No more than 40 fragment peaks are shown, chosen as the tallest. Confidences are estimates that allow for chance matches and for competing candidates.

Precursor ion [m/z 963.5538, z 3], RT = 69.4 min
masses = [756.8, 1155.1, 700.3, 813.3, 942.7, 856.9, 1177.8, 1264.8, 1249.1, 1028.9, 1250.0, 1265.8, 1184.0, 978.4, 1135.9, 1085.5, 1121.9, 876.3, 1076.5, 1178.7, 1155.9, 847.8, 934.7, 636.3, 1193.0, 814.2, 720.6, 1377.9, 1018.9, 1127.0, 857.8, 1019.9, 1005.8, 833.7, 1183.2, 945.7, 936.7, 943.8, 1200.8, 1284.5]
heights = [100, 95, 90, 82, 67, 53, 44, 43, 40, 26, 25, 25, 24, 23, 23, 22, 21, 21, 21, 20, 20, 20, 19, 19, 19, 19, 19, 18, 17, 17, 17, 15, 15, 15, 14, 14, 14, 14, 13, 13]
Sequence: (tmt)-K(tmt)LDNEVLQLLSGN(deam)ATLTLIAM(ox)R - strong, 95%
PTMs: a TMT 6/10/11-plex tag on the N-terminus, a TMT 6/10/11-plex tag on K1, deamidation on N13 and oxidation on M21 | Molecular formula: C121[13C]8H224N30[15N]2O39S | Precursor mass error: -2.2 ppm
Fragment matches: 636.3 b7²⁺ | 700.3 b8²⁺ | 720.6 y6 | 756.8 b9²⁺ | 813.3 b10²⁺ | 833.7 y7 | 847.8 b11-H2O²⁺ | 856.9 b11²⁺ | 876.3 b12-H2O²⁺ | 934.7 y8 | 942.7 b13²⁺ | 978.4 b14²⁺ | 1005.8 y9 | 1028.9 b15²⁺ or y19-H2O²⁺ | 1076.5 b16-H2O²⁺ | 1085.5 b16²⁺ | 1127.0 b17-H2O²⁺ | 1135.9 b17²⁺ | 1177.8 y11 | 1178.7 y11 M+1 | 1249.1 b19²⁺ | 1264.8 y12 | 1265.8 y12 M+1 | 1284.5 b20²⁺ | 1377.9 y13

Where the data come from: The origin of the sample is Mus musculus. Conditions of this sample: material: cerebral cortex; time: adult; extract: N-glycopeptides (HILIC and multi-lectin enrichment, PNGase F deglycosylated); fraction: 14. Protein cleavage by trypsin. Note that the data were acquired on Orbitrap Fusion Lumos with CID fragmentation. The fragment scans are low resolution (about ±0.5 m/z).